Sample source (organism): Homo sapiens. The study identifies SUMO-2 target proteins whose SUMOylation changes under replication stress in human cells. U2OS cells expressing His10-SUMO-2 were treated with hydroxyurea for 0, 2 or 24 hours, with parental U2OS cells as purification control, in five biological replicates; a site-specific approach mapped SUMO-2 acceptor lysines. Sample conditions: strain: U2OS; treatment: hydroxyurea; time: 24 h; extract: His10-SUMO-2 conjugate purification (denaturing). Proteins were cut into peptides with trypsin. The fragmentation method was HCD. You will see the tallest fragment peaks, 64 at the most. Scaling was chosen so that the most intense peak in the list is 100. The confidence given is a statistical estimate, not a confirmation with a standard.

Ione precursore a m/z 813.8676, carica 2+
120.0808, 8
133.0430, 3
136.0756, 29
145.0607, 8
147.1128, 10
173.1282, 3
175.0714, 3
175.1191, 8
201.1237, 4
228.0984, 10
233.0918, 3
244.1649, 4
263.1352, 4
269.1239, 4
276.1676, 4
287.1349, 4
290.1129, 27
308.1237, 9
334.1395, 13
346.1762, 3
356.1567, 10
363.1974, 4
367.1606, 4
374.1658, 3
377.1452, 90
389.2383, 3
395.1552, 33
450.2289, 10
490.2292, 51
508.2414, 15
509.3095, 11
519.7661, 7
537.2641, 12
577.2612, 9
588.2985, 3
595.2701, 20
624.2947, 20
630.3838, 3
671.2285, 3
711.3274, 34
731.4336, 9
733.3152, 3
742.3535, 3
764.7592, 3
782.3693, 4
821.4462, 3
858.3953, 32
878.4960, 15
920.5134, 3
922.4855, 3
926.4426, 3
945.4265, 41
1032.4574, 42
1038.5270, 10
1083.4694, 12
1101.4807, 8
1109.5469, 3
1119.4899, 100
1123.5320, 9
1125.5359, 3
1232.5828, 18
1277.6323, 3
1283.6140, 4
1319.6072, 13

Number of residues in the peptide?
15 residues long.

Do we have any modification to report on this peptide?
Yes, specifically carbamylation on the N-terminus.

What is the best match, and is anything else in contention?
{"[Carbamyl]-TYSLSSSFSSSSSTR": "very strong, 99%"}

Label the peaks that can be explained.
120.0808: immonium F
136.0756: immonium Y
145.0607: b1
173.1282: SL-CO internal
175.0714: SS internal
175.1191: y1
201.1237: SL internal
276.1676: y2
290.1129: b2-H2O
308.1237: b2
346.1762: y3-NH3
363.1974: y3
367.1606: a3
377.1452: b3-H2O
395.1552: b3
450.2289: y4
490.2292: b4-H2O
508.2414: b4
537.2641: y5
577.2612: b5-H2O
595.2701: b5
624.2947: y6
711.3274: y7
858.3953: y8
945.4265: y9
1032.4574: y10
1101.4807: y11-H2O
1119.4899: y11
1232.5828: y12
1319.6072: y13

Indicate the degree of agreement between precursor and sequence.
Since the calculated m/z is 813.8657, the error works out to +2.3 ppm.

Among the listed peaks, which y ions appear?
y1, y2, y3, y4, y5, y6, y7, y8, y9, y10, y11, y12 and y13.